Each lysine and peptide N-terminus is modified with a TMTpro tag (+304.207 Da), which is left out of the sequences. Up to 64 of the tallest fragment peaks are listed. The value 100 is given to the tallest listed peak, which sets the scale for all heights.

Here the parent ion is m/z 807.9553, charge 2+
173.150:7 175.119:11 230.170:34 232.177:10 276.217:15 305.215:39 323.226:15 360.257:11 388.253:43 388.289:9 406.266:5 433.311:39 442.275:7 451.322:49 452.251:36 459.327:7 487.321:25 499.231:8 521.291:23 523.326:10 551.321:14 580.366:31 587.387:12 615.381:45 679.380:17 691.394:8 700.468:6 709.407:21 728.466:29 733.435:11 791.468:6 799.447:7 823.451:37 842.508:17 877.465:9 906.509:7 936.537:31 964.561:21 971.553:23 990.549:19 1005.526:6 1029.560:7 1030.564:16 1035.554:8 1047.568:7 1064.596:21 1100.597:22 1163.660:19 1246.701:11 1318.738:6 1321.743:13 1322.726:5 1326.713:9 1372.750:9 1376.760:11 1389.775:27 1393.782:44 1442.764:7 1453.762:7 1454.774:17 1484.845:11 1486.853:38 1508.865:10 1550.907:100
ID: M(+15.99)VQLNEEK
Probability correct: 0.99
Mods: oxidation on M1
Formula: C57[13C]14H121N13[15N]4O22S
Calculated mass: 1613.8944 Da
From protein: Golgb1 protein (Golgb1, B2RWW2)
Residues: 915-922
Protein's organism: Mus musculus
Identified fragments: 305.22 whole tag; 433.31 y1-H2O+; 451.32 y1+; 452.25 b1+; 487.32 b2-CH4SO+; 523.33 a2+; 551.32 b2+; 580.37 y2+; 615.38 b3-CH4SO+; 679.38 b3+; 691.39 y3-H2O+; 709.41 y3+; 728.47 b4-CH4SO+; 799.45 p-NH3++; 823.45 y4+; 842.51 b5-CH4SO+; 906.51 b5+; 936.54 y5+; 971.55 b6-CH4SO+; 1035.55 b6+; 1047.57 y6-NH3+; 1064.60 y6+; 1100.60 b7-CH4SO+; 1163.66 y7+

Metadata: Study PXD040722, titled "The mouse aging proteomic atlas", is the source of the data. Sample: Mus musculus. The peptides come from proteins digested with trypsin. Note that the instrument was Orbitrap Fusion Lumos.